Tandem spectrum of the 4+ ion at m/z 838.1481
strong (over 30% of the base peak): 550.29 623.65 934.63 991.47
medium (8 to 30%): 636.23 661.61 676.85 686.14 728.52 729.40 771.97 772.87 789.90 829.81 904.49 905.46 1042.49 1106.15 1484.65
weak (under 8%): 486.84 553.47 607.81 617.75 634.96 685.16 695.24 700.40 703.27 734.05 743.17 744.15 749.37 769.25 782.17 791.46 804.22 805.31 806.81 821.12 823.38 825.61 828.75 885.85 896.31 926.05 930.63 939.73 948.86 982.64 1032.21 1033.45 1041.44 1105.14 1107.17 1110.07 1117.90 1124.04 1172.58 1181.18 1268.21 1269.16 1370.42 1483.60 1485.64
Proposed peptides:
#1 (tmt)-N(deam)DQDTWDYTNPNLSGQGDPGSNPNK(tmt)R (80%)
#2 (tmt)-NDQ(deam)DTWDYTNPNLSGQGDPGSNPNK(tmt)R (10%)
Protein match: Heterogeneous nuclear ribonucleoprotein L (HNRNPL, P14866)
Marked peaks (best match): 550.29: y_8 2+; 991.47: y_17 2+; 636.23: y_10 2+; 771.97: y_13 2+; 728.52: y_12 2+; 904.49: b_13 2+; 686.14: b_4-NH3; 804.22: b_5; 1041.44: y_18 2+; 1483.60: b_10; 805.31: b_5 13C; 703.27: b_4

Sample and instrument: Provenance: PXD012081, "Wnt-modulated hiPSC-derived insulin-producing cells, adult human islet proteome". The material is from Homo sapiens. The digest was prepared with trypsin. Measured on Orbitrap Fusion (CID). Fragments were measured at unit resolution, so match them within 0.5 m/z.